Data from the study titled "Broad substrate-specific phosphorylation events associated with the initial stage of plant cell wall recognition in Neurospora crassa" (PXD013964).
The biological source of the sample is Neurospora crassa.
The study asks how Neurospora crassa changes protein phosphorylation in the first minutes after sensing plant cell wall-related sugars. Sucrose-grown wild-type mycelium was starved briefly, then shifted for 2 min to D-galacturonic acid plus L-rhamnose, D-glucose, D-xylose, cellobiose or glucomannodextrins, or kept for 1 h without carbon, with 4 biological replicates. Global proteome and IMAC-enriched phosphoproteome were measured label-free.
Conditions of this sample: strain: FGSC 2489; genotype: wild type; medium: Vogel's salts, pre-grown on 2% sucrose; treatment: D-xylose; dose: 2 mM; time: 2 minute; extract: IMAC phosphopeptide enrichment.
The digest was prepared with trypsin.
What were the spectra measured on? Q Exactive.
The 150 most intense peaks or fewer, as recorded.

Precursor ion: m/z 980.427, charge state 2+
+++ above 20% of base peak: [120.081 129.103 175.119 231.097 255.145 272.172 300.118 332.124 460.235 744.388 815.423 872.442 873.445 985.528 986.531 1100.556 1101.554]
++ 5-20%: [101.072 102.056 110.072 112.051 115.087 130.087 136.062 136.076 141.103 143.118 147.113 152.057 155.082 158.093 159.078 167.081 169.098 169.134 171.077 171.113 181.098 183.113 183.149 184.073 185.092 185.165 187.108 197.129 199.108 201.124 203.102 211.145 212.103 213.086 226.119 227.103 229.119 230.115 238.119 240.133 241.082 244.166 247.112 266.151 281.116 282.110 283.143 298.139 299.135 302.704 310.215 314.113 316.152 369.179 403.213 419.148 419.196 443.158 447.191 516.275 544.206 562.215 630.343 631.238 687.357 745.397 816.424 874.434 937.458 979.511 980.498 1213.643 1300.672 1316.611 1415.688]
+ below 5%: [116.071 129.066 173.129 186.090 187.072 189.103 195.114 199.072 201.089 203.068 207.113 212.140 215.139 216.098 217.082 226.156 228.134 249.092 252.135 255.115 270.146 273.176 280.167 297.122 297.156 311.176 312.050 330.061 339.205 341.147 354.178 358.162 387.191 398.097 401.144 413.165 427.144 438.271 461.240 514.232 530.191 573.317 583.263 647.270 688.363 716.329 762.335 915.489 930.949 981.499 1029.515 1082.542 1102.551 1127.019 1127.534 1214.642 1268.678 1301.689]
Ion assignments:
- 175.12: y1 +R
- 272.17: y2 +P
- 403.21: y3 +M
- 460.24: y4 +G
- 573.32: y5 +I
- 630.34: y6 +G
- 687.36: y7 +G
- 744.39: y8 +G
- 815.42: y9 +A
- 872.44: y10 +G
- 985.53: y11 +L
- 1100.56: y12 +D
- 1213.64: y13 +L
- 1300.67: y14 +S
- 1415.69: y15 +D
- 231.10: b2 +TE
- 398.10: b3 +S(+79.97)
- 158.09: y1-NH3
- 255.15: y2-NH3
- 1082.54: y12-H2O
- 213.09: b2-H2O
- 300.12: b3-H3PO4
- 447.19: b4-H3PO4
- 562.22: b5-H3PO4
- 762.34: b7-H3PO4
- 203.10: a2
- 101.07: internal GA-CO
- 129.07: internal GA
- 143.12: internal LG-CO
- 171.11: internal LG
- 173.13: internal SL-CO
- 183.11: internal SL-H2O
- 201.12: internal SL
- 203.07: internal DS
- 228.13: internal GGI
- 229.12: internal LD
- 298.14: internal DSL-H2O
- 316.15: internal DSL
- 102.06: imm E
- 120.08: imm F
- 273.18: y2 M+1
- 461.24: y4 M+1
- 688.36: y7 M+1
- 745.40: y8 M+1
- 816.42: y9 M+1
- 873.45: y10 M+1
- 986.53: y11 M+1
- 1101.55: y12 M+1
- 1102.55: y12 M+2
- 1214.64: y13 M+1
Candidate peptides:
#1 TES(+79.97)FDSLDLGAGGGIGMPR	almost certain, 98%
Modified residues: phosphorylation on S3 | Monoisotopic mass: 1958.8445 Da | Bond coverage: 17 of 18 | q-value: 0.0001 | Taxon: Neurospora crassa | Neutral mass: 1958.839 Da